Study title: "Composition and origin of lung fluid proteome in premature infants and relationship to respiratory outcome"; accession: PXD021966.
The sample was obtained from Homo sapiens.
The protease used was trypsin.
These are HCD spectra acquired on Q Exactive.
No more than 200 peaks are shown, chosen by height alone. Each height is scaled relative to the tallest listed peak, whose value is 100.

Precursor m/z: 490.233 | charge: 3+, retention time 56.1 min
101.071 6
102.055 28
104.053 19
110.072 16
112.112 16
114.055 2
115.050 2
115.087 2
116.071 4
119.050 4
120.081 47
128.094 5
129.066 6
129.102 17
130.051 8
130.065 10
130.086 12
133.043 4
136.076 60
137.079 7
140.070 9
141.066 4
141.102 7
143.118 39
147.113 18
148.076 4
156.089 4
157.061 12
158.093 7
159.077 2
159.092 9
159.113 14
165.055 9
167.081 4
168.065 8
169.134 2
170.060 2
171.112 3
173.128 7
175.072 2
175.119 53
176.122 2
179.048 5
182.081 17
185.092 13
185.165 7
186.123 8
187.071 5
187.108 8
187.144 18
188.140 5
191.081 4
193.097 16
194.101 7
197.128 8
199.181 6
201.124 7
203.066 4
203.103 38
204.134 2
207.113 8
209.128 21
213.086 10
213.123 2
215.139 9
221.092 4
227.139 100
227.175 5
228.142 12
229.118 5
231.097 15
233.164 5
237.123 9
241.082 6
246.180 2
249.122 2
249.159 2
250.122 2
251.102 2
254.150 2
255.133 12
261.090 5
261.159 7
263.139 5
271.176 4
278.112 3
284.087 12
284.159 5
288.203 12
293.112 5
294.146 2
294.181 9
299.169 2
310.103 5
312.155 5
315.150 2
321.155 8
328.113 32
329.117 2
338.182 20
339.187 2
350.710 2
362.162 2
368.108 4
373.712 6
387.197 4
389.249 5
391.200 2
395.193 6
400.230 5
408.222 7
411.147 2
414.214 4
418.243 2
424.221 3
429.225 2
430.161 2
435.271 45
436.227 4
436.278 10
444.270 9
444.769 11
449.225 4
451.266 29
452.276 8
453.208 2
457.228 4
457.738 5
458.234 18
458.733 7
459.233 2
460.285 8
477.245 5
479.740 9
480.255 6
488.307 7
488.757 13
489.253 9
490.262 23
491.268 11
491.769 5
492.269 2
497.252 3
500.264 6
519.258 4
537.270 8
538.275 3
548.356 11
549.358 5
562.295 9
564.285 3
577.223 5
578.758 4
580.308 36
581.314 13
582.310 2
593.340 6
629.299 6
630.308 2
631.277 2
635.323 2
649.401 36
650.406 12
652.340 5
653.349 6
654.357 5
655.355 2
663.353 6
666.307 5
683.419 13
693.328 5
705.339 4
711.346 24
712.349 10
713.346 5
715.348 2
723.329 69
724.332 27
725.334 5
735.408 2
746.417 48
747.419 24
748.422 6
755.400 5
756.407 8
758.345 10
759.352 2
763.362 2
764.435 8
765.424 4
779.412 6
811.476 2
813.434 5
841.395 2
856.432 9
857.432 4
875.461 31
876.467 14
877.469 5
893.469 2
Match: (+57.02)-KWQEEMELYR
Certainty: 0.40
Competing matches: K(+57.02)WQEEMELYR [0.30]; anything else [0.30]
Same sequence; the site is what is uncertain.
Peaks accounted for, taking the likeliest candidate: 101.071 immonium Q | 102.055 immonium E | 104.053 immonium M | 136.076 immonium Y | 137.079 immonium Y isotope | 158.093 y1-NH3 | 159.092 immonium W | 175.119 y1 | 176.122 y1 isotope | 186.123 b1 | 321.155 y2-NH3 | 338.182 y2 | 339.187 y2 isotope | 451.266 y3 | 500.264 b3 | 562.295 y4-H2O | 580.308 y4 | 581.314 y4 isotope | 629.299 b4 | 630.308 b4 isotope | 711.346 y5 | 712.349 y5 isotope | 713.346 y5 2nd isotope | 758.345 b5 | 759.352 b5 isotope